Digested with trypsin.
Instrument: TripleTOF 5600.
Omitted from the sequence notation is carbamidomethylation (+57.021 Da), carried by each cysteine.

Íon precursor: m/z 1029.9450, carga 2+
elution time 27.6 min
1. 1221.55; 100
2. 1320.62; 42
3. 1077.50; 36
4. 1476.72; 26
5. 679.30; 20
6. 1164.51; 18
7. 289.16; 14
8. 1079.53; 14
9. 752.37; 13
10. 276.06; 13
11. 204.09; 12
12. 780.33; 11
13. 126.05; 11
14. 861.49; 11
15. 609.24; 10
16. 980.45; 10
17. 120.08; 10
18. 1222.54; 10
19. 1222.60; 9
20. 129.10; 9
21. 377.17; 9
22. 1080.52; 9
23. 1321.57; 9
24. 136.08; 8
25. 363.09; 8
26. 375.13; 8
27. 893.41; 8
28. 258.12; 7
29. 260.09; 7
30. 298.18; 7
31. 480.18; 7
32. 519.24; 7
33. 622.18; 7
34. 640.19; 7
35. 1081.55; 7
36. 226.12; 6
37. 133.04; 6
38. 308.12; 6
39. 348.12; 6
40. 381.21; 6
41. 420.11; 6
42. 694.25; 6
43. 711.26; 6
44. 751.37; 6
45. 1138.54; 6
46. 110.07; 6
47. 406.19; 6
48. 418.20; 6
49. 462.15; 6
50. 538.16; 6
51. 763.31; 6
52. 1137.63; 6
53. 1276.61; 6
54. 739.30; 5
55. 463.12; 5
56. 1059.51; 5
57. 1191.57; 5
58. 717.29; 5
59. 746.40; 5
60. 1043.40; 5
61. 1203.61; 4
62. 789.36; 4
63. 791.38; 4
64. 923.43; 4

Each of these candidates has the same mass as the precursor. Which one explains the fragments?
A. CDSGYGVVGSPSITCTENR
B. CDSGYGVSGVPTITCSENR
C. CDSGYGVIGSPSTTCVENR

A

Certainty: secure, 99%
What each peak is:
1221.55  y11
1320.62  y12
1077.50  y9
1476.72  y14
1164.51  y10
289.16  y2
276.06  b2
780.33  y6
980.45  y8
136.08  imm Y
893.41  y7
260.09  internal-DSG
622.18  b6-H2O
308.12  internal-SGY
418.20  y3
763.31  y6-NH3
1059.51  y9-H2O